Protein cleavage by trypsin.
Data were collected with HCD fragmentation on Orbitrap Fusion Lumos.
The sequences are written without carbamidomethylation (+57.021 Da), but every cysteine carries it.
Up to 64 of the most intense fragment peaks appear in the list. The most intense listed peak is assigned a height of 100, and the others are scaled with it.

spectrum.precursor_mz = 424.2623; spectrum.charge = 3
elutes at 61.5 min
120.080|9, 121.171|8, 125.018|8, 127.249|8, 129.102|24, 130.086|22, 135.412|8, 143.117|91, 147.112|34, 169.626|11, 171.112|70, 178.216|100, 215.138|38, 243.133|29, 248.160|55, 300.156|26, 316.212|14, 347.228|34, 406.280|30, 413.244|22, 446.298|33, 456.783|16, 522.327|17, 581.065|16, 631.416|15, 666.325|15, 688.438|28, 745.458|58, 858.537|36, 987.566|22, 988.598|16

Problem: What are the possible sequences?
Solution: LGLELGK(+114.04)VVTK [0.99]

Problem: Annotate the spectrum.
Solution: 143.117 (a2+); 171.112 (b2+); 745.458 (y6+); 248.160 (y2+); 215.138 (y4-NH3++); 858.537 (y7+); 347.228 (y3+); 147.112 (y1+); 446.298 (y4+); 243.133 (internal LE); 688.438 (y5+); 300.156 (internal GLE); 129.102 (y1-H2O+); 413.244 (b4+); 987.566 (y8+); 130.086 (y1-NH3+)

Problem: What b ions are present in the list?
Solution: b2 and b4.

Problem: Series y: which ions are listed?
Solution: y1, y2, y3, y4, y5, y6, y7 and y8.

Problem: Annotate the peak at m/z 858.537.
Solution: That peak, m/z 858.537, is y7+: the last 7 residues (LGKVVTK), charge 1+.

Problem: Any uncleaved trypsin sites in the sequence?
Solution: The peptide contains none.